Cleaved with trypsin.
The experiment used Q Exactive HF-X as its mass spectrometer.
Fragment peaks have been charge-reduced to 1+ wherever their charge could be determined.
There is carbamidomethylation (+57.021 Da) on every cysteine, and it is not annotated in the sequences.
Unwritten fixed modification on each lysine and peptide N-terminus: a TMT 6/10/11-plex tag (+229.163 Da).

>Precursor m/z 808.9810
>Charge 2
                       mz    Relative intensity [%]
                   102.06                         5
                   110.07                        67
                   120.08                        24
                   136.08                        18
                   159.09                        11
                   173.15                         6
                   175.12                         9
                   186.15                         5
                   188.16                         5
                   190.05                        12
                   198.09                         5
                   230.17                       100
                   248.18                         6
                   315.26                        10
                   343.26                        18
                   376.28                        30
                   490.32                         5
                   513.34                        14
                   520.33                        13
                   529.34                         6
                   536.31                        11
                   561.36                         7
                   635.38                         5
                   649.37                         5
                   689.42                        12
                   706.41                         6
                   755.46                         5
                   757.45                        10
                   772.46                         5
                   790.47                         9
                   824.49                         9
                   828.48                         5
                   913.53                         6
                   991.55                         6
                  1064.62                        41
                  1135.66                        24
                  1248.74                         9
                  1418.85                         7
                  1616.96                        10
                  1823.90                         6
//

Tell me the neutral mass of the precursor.
1615.947 Da, found by subtracting 1.00728 from the m/z and multiplying the difference by 2.

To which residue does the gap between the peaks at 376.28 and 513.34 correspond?
Observed 137.06, residue mass 137.06, matched to histidine (H).

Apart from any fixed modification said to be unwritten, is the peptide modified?
No modifications to list.

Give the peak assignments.
- 376.28: y(1) +K
- 513.34: y(2) +H
- 343.26: b(1) +L
- 529.34: b(2) +W
- 757.45: b(4) +LD
- 828.48: b(5) +A
- 991.55: b(6) +Y
- 772.46: y(4)-17
- 536.31: y(7)-17^2
- 315.26: a(1)
- 1616.96: parent
- 110.07: imm. H
- 136.08: imm. Y
- 159.09: imm. W
- 230.17: cleaved tag

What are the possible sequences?
LWLDAYLHK
Confidence: 0.99

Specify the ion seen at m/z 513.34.
The signal at m/z 513.34 is annotated y(2): the last 2 residues (HK), charge 1+.

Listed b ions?
b1, b2, b4, b5 and b6.